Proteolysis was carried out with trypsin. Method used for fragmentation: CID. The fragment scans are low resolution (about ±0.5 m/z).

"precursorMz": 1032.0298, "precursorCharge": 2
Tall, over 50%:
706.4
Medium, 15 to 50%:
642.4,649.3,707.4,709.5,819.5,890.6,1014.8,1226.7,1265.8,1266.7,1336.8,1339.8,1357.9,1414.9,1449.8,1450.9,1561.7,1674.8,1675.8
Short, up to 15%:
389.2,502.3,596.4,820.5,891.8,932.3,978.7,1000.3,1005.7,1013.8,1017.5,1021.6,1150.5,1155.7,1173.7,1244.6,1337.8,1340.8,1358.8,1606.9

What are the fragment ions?
389.2 (y3) | 502.3 (y4) | 649.3 (y5) | 706.4 (y6) | 819.5 (y7) | 890.6 (y8) | 1021.6 (y9) | 1150.5 (y10) | 1265.8 (y11) | 1336.8 (y12) | 1449.8 (y13) | 1173.7 (b12) | 1244.6 (b13) | 1357.9 (b14) | 1414.9 (b15) | 1561.7 (b16) | 1674.8 (b17) | 596.4 (b7-H2O) | 709.5 (b8-H2O) | 1155.7 (b12-H2O) | 1226.7 (b13-H2O) | 1339.8 (b14-H2O) | 707.4 (y6 M+1) | 820.5 (y7 M+1) | 1266.7 (y11 M+1) | 1337.8 (y12 M+1) | 1340.8 (b14-H2O M+1) | 1358.8 (b14 M+1) | 1450.9 (y13 M+1) | 1675.8 (b17 M+1)

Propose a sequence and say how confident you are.
- ATTIAGVIADEMAIGM(+15.99)INQK (prob. 99%)

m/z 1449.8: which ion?
Peak at m/z 1449.8, assigned y13: the last 13 residues (IADEMAIGMINQK), charge 1+.

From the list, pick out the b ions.
b12, b13, b14, b15, b16 and b17.

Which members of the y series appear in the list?
y3, y4, y5, y6, y7, y8, y9, y10, y11, y12 and y13.

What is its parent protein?
UPF0210 protein SAMN02745229_00422 (SAMN02745229_00422, A0A1M5SWC4, Butyrivibrio fibrisolvens), residues 379 to 398.